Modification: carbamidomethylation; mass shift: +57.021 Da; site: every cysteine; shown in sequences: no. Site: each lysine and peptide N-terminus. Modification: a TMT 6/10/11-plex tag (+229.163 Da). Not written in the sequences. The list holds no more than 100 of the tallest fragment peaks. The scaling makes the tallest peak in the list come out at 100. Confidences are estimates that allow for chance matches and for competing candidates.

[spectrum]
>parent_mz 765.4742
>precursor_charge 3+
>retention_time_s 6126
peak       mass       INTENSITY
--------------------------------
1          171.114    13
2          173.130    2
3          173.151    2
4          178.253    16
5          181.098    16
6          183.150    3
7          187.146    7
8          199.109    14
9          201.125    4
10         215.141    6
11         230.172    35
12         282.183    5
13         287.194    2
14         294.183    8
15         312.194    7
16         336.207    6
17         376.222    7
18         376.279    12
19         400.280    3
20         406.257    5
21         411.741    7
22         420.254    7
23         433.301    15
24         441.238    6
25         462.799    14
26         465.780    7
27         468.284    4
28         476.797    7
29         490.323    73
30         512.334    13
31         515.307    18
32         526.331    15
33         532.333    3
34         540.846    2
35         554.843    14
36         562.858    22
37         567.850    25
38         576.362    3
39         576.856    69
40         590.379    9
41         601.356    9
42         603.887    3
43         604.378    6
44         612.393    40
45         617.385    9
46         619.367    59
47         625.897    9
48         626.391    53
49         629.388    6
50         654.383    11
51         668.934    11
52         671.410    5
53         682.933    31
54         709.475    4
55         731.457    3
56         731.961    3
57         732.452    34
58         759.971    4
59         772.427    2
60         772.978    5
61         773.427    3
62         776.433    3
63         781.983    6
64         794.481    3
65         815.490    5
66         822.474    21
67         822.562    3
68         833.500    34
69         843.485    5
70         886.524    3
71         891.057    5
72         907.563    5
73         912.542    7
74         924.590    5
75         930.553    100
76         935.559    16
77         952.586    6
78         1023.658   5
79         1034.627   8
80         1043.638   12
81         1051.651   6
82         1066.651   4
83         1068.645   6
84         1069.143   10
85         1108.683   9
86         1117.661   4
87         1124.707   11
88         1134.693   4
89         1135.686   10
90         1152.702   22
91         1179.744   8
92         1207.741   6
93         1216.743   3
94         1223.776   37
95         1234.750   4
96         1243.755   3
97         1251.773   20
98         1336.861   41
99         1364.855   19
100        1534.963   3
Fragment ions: 376.279 y1, 433.301 y2, 490.323 y3, 619.367 y4, 732.452 y5, 833.500 y6, 930.553 y7, 465.780 y7 2+, 1043.638 y8, 1243.755 y10, 287.194 b1, 400.280 b2, 515.307 b3, 671.410 b4, 336.207 b4 2+, 420.254 b6 2+, 952.586 b7, 476.797 b7 2+, 1051.651 b8, 526.331 b8 2+, 1152.702 b9, 576.856 b9 2+, 1251.773 b10, 626.391 b10 2+, 1364.855 b11, 682.933 b11 2+, 731.457 b12 2+, 781.983 b13 2+, 601.356 y4-H2O, 815.490 y6-H2O, 912.542 y7-H2O, 1124.707 y9-H2O, 562.858 y9-H2O 2+, 654.383 b4-NH3, 376.222 b5-NH3 2+, 822.474 b6-NH3, 411.741 b6-NH3 2+, 935.559 b7-NH3, 468.284 b7-NH3 2+, 1034.627 b8-NH3, 1134.693 b9-H2O, 1135.686 b9-NH3, 567.850 b9-H2O 2+, 1234.750 b10-NH3, 617.385 b10-H2O 2+, 772.978 b13-H2O 2+, 924.590 a7, 1023.658 a8, 1223.776 a10, 1336.861 a11, 171.114 int(PT-CO), 173.130 int(VT-CO), 181.098 int(PT-H2O), 187.146 int(TL-CO), 199.109 int(PT), 201.125 int(VT), 215.141 int(TL), 282.183 int(PAI), 294.183 int(LPT-H2O), 312.194 int(LPT), 441.238 int(PTLE), 230.172 whole tag, 731.961 b12 2+ 13C
Peptide candidates:
  GIDRPAIVTVLPTLEGGK	high
Calculated monoisotopic mass: 2293.3775 Da; Explained intensity: 81%; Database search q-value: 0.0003; Species: Desulfitobacterium hafniense; Order not fixed by the main ion series: P5-A6

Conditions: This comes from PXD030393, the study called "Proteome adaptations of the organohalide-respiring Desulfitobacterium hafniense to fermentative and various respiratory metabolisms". The sample was obtained from Desulfitobacterium hafniense DCB-2. The sample: strain: DCB-2; material: cells; extract: OFF-Gel peptide fraction; fraction: 05. Proteins were subjected to digestion with trypsin. The instrument in this experiment was Orbitrap Fusion Lumos; ions were fragmented by HCD.